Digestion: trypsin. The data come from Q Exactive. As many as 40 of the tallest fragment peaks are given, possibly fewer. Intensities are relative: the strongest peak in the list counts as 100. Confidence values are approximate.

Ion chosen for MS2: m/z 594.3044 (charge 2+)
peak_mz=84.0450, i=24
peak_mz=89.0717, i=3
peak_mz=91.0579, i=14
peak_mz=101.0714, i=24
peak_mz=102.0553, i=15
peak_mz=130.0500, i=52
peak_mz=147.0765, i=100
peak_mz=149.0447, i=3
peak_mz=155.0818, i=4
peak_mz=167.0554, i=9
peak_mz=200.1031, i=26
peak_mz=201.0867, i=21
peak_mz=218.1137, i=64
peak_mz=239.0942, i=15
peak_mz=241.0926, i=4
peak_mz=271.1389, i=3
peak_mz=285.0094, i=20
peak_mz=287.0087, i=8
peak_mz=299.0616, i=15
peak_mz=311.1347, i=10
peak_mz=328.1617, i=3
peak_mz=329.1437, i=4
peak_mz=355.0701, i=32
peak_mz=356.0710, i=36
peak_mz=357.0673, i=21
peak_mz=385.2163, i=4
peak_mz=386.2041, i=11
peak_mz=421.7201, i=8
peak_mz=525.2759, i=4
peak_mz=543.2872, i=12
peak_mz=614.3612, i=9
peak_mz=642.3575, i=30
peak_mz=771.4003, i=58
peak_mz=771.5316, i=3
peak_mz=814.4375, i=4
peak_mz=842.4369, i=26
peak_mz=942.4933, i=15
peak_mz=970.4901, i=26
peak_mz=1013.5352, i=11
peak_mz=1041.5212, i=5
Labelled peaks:
- 147.0765: y1
- 218.1137: y2
- 385.2163: b3
- 543.2872: b5
- 642.3575: b6
- 771.4003: b7
- 386.2041: b7²⁺
- 842.4369: b8
- 421.7201: b8²⁺
- 970.4901: b9
- 130.0500: y1-NH3
- 200.1031: y2-H2O
- 201.0867: y2-NH3
- 328.1617: y3-H2O
- 329.1437: y3-NH3
- 525.2759: b5-H2O
- 614.3612: a6
- 814.4375: a8
- 271.1389: int. AQA
- 84.0450: imm. E-H2O
- 101.0714: imm. Q
- 102.0553: imm. E
Leading candidate: RVEASVEAQAQ
Conf.: very high, 99%
Modifications: none
Backbone bonds with an ion: 7 of 10
Measured neutral mass: 1186.594 Da